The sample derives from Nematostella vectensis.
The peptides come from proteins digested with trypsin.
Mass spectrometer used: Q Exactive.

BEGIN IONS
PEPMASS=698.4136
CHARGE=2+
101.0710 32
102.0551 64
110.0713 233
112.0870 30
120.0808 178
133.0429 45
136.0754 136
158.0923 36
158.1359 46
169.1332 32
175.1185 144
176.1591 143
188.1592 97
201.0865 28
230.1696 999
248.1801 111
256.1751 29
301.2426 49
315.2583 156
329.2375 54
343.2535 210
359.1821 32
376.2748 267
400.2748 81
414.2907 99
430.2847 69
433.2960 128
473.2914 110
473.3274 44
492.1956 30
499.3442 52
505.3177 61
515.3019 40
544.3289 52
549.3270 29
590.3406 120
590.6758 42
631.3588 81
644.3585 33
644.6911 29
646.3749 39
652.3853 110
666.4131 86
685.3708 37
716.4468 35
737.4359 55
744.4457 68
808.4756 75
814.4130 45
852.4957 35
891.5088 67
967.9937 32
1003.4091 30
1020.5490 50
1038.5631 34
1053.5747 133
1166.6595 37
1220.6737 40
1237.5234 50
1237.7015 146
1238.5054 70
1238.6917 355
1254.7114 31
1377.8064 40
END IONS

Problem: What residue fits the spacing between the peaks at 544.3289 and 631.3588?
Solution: Between the peaks lies a gap of 87.0299, matching serine (S), for which the residue mass is 87.0320.

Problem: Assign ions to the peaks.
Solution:
ion	m/z
y(1) +K[+229.1629]	376.27
y(2) +E	505.32
y(3) +F	652.39
y(5) +SI	852.50
y(7) +SN	1053.57
b(1) +[+229.1629]-I	343.25
b(2) +S	430.28
b(3) +N	544.33
b(4) +S	631.36
b(5) +I	744.45
b(6) +F	891.51
b(7) +E	1020.55
a(1)	315.26
a(5)	716.45
E immonium	102.06
F immonium	120.08
tag ion	230.17

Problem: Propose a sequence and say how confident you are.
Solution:
* [+229.1629]-ISNSIFEK[+229.1629] 99%

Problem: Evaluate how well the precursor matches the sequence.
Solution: We calculate m/z 698.4160, so the error is -3.5 ppm.